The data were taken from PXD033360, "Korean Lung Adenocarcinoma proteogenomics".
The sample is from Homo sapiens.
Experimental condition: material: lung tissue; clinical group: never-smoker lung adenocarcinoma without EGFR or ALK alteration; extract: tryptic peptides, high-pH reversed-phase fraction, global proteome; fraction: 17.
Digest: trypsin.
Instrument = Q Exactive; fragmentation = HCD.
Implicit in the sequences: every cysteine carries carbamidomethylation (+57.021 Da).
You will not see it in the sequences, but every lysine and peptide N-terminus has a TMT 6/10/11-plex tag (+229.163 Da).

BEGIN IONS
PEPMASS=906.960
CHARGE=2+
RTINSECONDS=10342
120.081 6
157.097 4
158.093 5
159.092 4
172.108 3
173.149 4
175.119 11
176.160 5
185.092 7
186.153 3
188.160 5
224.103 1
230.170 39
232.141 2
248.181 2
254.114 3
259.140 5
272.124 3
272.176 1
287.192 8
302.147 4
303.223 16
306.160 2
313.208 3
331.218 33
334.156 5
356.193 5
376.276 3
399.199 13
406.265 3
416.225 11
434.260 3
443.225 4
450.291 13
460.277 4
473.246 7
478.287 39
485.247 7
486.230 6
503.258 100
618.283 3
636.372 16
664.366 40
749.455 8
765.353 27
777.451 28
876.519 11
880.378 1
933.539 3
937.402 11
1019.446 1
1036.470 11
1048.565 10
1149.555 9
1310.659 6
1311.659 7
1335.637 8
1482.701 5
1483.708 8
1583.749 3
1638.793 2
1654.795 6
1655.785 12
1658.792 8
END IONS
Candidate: TFWIVGDFDSPSGR
ID confidence: 0.99
Could also be: nothing close
PTMs: only the fixed ones
Calculated mass: 1811.9045 Da
Backbone bonds with an ion: 12 of 13
Termini: one end was not made by the enzyme
Fragment annotation: y5 = 503.26, b3 = 664.37, b2 = 478.29, cleaved tag = 230.17, b1 = 331.22, b4 = 777.45, y7 = 765.35, a1 = 303.22, a3 = 636.37, a2 = 450.29, y4-NH3 = 399.20, y4 = 416.23, y10 = 1036.47, y9 = 937.40, y1 = 175.12, b5 = 876.52, b7 = 1048.57, y11 = 1149.56, y13 iso1 = 1483.71, a4 = 749.46, y12 = 1335.64, y5-H2O = 485.25, b9 iso1 = 1311.66, internal-SP = 185.09, y5-NH3 = 486.23, b9 = 1310.66, Imm-F = 120.08, internal-FW = 334.16, y13 = 1482.70, y1-NH3 = 158.09, Imm-W = 159.09, b2-H2O = 460.28, internal-VG = 157.10, y3-NH3 = 302.15, internal-VGD = 272.12, b6 = 933.54, y6 = 618.28, internal-FW-CO = 306.16, y2 = 232.14, b13 = 1638.79, y8 = 880.38, y10-NH3 = 1019.45